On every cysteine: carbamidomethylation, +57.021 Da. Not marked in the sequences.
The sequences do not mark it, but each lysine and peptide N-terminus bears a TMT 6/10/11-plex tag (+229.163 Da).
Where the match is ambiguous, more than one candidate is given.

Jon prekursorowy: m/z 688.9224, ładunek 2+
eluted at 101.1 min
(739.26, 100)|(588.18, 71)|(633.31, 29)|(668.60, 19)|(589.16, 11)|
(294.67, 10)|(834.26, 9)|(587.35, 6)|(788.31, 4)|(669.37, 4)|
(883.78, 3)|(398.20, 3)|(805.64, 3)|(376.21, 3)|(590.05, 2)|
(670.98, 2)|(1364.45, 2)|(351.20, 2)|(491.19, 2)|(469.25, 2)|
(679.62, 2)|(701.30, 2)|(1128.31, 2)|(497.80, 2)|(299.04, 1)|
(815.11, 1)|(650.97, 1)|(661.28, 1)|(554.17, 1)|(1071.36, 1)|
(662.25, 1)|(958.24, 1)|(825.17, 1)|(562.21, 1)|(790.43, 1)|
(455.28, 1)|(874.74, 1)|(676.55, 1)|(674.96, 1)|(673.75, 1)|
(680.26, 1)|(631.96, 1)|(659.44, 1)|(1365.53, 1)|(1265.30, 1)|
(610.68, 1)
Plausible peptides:
* LMDLLWK - 0.90
Mods: only the fixed ones | Formula: C60[13C]8H111N11[15N]2O14S | Calculated mass: 1375.8303 Da | Error: -0.1 ppm | Backbone bonds with an ion: 2 of 6 | Protein match: Phosphatidylinositol 4,5-bisphosphate 3-kinase catalytic subunit beta isoform (Pik3cb, Q8BTI9) | Order taken from the database: L1-D3, L4-W6
Matched peaks:
788.31 y(4)
376.21 y(1)

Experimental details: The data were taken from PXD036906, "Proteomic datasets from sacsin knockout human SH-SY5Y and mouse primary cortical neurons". Sample origin: Mus musculus. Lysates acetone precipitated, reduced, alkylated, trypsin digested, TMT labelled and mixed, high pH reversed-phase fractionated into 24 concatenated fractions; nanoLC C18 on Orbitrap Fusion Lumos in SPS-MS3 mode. Protein digestion was performed with trypsin. Fragmentation by CID. The fragment scans are low resolution (about ±0.5 m/z).